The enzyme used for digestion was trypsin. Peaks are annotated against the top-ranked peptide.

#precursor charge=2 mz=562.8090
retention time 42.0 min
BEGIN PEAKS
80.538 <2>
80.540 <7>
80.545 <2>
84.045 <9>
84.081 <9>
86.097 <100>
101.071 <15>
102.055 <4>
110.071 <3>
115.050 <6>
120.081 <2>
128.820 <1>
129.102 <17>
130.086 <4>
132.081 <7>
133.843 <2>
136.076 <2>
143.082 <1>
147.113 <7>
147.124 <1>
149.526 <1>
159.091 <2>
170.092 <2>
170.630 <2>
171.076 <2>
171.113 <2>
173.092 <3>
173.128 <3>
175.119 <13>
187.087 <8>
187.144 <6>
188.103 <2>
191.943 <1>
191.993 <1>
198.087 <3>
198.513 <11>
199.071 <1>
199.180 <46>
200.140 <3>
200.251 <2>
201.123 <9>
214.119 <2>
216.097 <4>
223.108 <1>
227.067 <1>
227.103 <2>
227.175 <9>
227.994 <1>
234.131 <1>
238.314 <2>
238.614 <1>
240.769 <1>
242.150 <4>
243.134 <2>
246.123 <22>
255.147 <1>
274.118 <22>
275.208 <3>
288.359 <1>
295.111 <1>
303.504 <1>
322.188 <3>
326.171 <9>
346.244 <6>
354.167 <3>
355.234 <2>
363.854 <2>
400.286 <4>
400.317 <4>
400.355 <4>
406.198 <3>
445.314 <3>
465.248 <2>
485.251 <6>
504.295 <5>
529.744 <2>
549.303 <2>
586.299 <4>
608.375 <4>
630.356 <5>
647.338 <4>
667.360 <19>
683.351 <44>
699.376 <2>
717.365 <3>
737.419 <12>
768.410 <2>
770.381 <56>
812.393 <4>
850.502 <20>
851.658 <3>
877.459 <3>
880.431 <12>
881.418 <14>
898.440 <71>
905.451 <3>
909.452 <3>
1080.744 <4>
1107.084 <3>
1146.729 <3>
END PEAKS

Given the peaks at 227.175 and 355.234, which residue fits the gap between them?
They sit 128.059 apart, and that matches glutamine (Q) (residue mass 128.059).

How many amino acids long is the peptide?
9 residues.

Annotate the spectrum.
{"y1": 175.119, "y2": 322.188, "y3": 485.251, "y4": 586.299, "y5": 683.351, "y6": 770.381, "y7": 898.440, "b2": 227.175, "b3": 355.234, "y7-H2O": 880.431, "y7-NH3": 881.418, "a2": 199.180, "internal QS-CO": 188.103, "internal QS-H2O": 198.087, "internal QS": 216.097, "internal IQ": 242.150, "Q-NH3 immonium": 84.045, "L/I immonium": 86.097, "Q immonium": 101.071, "F immonium": 120.081, "Y immonium": 136.076}

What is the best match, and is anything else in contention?
1. IIQSPTYFR: 99%

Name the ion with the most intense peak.
mz=86.097; ion=L/I immonium; description=the immonium ion of leucine or isoleucine

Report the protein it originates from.
Basement membrane-specific heparan sulfate proteoglycan core protein (A0A5K4FGK9), residues 493 to 501; the same sequence is also encoded elsewhere (other genes: 3).

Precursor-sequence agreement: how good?
The calculated value is m/z 562.8086, and the resulting error is +0.8 ppm.